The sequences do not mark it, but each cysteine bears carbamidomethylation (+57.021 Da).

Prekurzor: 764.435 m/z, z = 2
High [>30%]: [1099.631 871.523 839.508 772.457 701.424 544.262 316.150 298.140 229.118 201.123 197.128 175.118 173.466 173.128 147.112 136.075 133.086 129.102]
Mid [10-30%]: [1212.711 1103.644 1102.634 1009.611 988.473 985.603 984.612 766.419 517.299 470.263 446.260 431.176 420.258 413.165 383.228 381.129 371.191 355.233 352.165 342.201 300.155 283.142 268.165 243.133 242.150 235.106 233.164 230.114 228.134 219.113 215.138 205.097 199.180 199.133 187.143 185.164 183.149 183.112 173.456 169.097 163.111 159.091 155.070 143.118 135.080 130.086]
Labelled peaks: 147.112 y1 +K | 446.260 y4 +DAL | 517.299 y5 +A | 701.424 y7 +AL | 772.457 y8 +A | 871.523 y9 +V | 984.612 y10 +L | 1099.631 y11 +D | 1212.711 y12 +I | 229.118 b2 +LD | 316.150 b3 +S | 544.262 b5 +ID | 129.102 y1-H2O | 130.086 y1-NH3 | 298.140 b3-H2O | 201.123 a2 | 242.150 internal VAA | 300.155 internal LAD | 342.201 internal IDL | 355.233 internal LVAA | 371.191 internal ALAD | 431.176 internal DSID
Interpretation: LDSIDLVAALADALK (confidence 50%); IDSIDLVAALADALK (confidence 50%)
Precursor neutral mass: 1526.855 Da

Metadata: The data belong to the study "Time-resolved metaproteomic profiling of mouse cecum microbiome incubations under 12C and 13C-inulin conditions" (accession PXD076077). Cleavage enzyme: trypsin. Acquisition: HCD on Orbitrap Fusion.